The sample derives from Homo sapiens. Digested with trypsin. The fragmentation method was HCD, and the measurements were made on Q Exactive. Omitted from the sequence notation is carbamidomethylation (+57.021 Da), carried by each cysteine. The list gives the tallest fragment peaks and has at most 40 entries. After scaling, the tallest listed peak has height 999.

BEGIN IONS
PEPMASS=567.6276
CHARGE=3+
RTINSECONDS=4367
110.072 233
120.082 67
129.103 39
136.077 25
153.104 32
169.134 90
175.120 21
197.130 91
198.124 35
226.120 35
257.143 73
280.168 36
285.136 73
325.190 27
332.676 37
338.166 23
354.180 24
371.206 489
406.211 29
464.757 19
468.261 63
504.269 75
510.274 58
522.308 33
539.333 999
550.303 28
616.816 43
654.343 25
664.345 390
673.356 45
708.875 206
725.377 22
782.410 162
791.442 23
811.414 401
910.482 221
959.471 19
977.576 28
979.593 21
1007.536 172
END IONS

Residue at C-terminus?
Arginine, i.e. R.

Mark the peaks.
m/z 110.072: immonium H
m/z 120.082: immonium F
m/z 175.120: y1
m/z 257.143: a2
m/z 285.136: b2
m/z 338.166: b3-H2O
m/z 406.211: y7-H2O++
m/z 616.816: y11++
m/z 654.343: b6
m/z 664.345: y12-H2O++
m/z 673.356: y12++
m/z 708.875: y13++
m/z 725.377: b7
m/z 782.410: y14++
m/z 811.414: y7-H2O
m/z 959.471: b9

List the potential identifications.
HFAINAAFSANERPR (secure, 99%)

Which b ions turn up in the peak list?
b2, b6, b7 and b9.

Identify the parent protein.
MSL complex subunit 3 (MSL3, Q8N5Y2), residues 216 to 230.

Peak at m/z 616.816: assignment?
Assignment for m/z 616.816: y11++, i.e. the last 11 residues (NAAFSANERPR), charge 2+.

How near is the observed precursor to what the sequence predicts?
Calculated m/z: 567.6254; error: +3.9 ppm.